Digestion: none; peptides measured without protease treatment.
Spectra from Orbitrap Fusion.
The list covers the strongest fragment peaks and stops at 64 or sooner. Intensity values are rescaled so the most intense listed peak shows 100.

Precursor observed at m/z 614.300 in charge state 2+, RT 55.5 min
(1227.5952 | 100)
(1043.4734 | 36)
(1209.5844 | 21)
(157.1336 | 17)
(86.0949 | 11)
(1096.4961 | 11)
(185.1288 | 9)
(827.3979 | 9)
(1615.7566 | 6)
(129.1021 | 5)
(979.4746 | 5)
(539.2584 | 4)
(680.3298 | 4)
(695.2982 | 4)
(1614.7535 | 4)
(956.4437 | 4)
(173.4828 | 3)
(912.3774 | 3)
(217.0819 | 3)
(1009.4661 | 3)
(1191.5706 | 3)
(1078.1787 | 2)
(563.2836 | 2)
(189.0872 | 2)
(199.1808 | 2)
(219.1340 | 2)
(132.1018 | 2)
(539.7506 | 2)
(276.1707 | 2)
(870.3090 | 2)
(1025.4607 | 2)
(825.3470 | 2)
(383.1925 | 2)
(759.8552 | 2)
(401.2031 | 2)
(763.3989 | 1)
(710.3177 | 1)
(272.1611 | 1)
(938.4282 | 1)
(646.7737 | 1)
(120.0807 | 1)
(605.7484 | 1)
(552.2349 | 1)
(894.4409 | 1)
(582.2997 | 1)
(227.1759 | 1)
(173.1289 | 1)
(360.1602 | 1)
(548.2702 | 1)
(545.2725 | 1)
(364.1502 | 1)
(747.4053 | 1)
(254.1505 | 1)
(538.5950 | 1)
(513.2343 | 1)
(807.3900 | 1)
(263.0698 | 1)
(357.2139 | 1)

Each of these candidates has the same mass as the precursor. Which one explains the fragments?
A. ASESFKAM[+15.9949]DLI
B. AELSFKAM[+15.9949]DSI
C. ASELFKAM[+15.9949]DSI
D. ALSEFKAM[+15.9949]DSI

Candidate D, ALSEFKAM[+15.9949]DSI. For the b and y ions, the match counts are 2 for A, 11 for B, 11 for C and 15 for D.

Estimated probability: 99%
Identified fragments:
precursor+ 1227.60
y9+ 1043.47
a2+ 157.13
imm. L/I 86.09
b10+ 1096.50
b2+ 185.13
y7+ 827.40
y9-CH4SO+ 979.47
y6+ 680.33
y8+ 956.44
b9+ 1009.47
y2+ 219.13
y1+ 132.10
b10-H2O++ 539.75
y9-H2O+ 1025.46
b4-H2O+ 383.19
b4+ 401.20
y7-CH4SO+ 763.40
b3+ 272.16
y8-H2O+ 938.43
imm. F 120.08
y5+ 552.23
b8+ 894.44
precursor-CH4SO++ 582.30
b5+ 548.27
int SEF 364.15
b7+ 747.41
b3-H2O+ 254.15
y9-H2O++ 513.23